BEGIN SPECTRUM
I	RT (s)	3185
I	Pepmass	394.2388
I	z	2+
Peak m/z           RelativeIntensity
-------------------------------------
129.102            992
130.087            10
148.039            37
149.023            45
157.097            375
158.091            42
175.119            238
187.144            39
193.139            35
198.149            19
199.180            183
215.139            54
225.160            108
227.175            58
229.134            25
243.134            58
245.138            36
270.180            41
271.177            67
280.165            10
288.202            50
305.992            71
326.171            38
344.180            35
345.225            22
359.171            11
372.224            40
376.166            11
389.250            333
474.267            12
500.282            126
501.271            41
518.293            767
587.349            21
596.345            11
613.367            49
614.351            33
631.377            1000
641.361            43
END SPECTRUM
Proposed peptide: [+57.0215]-VLGEKGK
Posterior probability: 50%
Runners-up: [+57.0215]-VLEGKGK, probability 10%; anything else, probability 40%
Assignments for the first candidate:
129.102: a1
130.087: y1-NH3
157.097: b1
270.180: b2
500.282: y5-H2O
501.271: y5-NH3
518.293: y5
613.367: y6-H2O
614.351: y6-NH3
631.377: y6
641.361: b6

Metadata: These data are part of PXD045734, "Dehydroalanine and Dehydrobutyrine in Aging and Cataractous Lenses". The specimen is from Homo sapiens. Sample conditions: material: lens fiber cells; extract: urea-insoluble fraction; lens region: inner nucleus. The digestion used trypsin. Acquisition: HCD on Q Exactive.